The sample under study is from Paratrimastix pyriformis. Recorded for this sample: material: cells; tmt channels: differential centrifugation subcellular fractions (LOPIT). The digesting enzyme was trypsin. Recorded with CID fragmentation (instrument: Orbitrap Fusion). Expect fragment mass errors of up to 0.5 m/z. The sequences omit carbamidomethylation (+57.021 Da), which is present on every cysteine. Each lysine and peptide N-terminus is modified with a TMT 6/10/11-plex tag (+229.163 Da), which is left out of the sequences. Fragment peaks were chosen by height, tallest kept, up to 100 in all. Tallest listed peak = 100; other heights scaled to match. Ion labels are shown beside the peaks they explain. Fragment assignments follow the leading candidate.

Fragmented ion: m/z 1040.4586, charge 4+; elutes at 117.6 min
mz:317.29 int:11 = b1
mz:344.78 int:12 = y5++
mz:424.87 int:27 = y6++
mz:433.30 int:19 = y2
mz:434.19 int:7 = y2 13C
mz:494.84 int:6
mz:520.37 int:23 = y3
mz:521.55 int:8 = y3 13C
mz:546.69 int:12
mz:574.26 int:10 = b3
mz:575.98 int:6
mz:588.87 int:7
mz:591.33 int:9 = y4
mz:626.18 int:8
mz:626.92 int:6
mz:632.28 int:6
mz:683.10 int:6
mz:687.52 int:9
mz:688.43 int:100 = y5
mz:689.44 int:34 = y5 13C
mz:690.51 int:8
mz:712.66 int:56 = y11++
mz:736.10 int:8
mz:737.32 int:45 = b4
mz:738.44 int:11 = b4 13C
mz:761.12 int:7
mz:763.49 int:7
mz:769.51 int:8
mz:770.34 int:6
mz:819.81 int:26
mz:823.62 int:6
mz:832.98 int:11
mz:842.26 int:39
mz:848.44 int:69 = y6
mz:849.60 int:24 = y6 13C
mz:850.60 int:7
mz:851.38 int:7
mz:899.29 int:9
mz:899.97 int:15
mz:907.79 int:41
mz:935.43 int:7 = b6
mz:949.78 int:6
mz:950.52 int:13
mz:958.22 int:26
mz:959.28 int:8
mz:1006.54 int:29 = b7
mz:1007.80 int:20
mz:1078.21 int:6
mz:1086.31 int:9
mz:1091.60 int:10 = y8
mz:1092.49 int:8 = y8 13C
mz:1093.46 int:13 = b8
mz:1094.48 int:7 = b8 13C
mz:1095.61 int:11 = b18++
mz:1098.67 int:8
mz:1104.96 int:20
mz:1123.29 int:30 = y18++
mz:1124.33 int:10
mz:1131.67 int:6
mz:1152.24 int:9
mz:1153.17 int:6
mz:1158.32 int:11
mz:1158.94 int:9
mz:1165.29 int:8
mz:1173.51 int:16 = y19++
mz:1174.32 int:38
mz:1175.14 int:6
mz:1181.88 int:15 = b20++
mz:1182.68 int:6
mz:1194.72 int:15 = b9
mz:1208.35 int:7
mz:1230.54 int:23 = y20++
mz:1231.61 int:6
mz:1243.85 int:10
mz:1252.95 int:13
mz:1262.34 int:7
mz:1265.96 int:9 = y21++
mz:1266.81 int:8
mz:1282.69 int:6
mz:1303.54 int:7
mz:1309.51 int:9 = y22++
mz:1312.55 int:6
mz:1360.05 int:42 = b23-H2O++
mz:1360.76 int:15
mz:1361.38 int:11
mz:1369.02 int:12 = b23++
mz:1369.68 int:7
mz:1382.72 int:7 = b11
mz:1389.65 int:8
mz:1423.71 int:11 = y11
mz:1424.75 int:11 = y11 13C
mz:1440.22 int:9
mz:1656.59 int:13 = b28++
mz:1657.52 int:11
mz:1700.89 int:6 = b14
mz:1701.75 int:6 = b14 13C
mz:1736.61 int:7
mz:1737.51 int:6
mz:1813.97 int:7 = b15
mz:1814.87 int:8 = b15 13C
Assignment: SPCYPTASTSTCSAITDCATCTLN[+0.9840]GCGWCPASGK
Probability: 0.45
Measured neutral mass: 4157.805 Da